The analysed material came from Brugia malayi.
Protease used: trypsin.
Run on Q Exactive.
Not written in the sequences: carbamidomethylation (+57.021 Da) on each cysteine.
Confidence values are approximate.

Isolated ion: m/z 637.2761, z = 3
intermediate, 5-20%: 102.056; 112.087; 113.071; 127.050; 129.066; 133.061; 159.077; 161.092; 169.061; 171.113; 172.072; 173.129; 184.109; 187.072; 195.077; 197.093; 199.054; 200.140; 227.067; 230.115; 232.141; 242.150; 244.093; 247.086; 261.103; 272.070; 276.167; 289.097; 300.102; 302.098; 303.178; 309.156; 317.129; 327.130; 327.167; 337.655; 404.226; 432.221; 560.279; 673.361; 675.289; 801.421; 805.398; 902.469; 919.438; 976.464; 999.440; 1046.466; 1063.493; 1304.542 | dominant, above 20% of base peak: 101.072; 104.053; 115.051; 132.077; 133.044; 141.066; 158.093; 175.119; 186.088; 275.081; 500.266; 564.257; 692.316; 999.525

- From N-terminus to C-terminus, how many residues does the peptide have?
  Number of residues: 17.

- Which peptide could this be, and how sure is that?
  - NAMGEDQTSGNLQCQTR (99%)

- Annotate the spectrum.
  101.072 [immonium Q] | 102.056 [immonium E] | 104.053 [immonium M] | 112.087 [immonium R-NH3] | 133.044 [immonium C(cam)] | 158.093 [a2+] | 169.061 [b2-NH3+] | 175.119 [y1+] | 186.088 [b2+] | 276.167 [y2+] | 300.102 [b3-NH3+] | 302.098 [int. GED] | 317.129 [b3+] | 337.655 [y5-H2O++] | 404.226 [y3+] | 564.257 [y4+] | 675.289 [y5-NH3+] | 692.316 [y5+] | 805.398 [y6+] | 919.438 [y7+] | 976.464 [y8+] | 1046.466 [y9-NH3+] | 1063.493 [y9+]
Apparently also in the isolation window: NCPTQIQEAGR, 2+, precursor 637.30. Ions: 232.141 [y2+] | 275.081 [b2+] | 303.178 [y3+] | 432.221 [y4+] | 560.279 [y5+] | 673.361 [y6+] | 801.421 [y7+] | 902.469 [y8+] | 999.525 [y9+]